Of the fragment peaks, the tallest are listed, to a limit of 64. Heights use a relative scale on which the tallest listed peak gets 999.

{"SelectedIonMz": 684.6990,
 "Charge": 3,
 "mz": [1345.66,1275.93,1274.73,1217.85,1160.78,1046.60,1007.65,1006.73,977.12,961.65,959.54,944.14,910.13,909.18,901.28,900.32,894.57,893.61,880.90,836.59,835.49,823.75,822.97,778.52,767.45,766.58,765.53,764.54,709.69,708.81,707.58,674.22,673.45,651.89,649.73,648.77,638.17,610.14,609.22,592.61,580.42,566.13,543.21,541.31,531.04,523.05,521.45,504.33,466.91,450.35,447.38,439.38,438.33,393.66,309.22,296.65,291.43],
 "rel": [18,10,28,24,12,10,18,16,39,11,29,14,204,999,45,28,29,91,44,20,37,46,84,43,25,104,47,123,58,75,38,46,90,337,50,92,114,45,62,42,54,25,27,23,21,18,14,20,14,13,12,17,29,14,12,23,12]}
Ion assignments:
  592.61 y5
  764.54 y7
  893.61 y8
  1006.73 y9
  1217.85 y11
  1274.73 y12
  638.17 y12++
  766.58 y15++
  822.97 y16++
  909.18 y18++
  977.12 y19++
  651.89 y19+++
  521.45 b5
  778.52 b8
  835.49 b9
  580.42 b12++
  901.28 b18++
  673.45 y13++ or b14++
  765.53 y7 isotope
  836.59 b9 isotope
  894.57 y8 isotope
Peptide: VK[Label:13C(6)15N(2)]GDLDAAGPNLEGDFK[Label:13C(6)15N(2)]GPK[Label:13C(6)15N(2)]
Est. probability: 99%
Modifications: a heavy SILAC label on K2, a heavy SILAC label on K17 and a heavy SILAC label on K20; Calculated monoisotopic mass: 2051.0750 Da; Precursor mass error: +0.1 ppm; Explained intensity: 66%; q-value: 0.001; Organism: Mus musculus

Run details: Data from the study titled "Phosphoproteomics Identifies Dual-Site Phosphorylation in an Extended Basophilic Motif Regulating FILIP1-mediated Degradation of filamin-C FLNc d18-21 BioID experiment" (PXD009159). Sample origin: Mus musculus. Recorded for this sample: strain: C2; material: myotubes; treatment: electrical pulse stimulation 4 h; time: differentiation day 4; extract: streptavidin pull-down of biotinylated proteins; mixed conditions: BirA* control, BirA*-FLNc d18-21 with biotin, BirA*-FLNc d18-21 without biotin. The peptides result from digestion with trypsin. Instrument: LTQ Orbitrap Elite. Expect fragment mass errors of up to 0.5 m/z.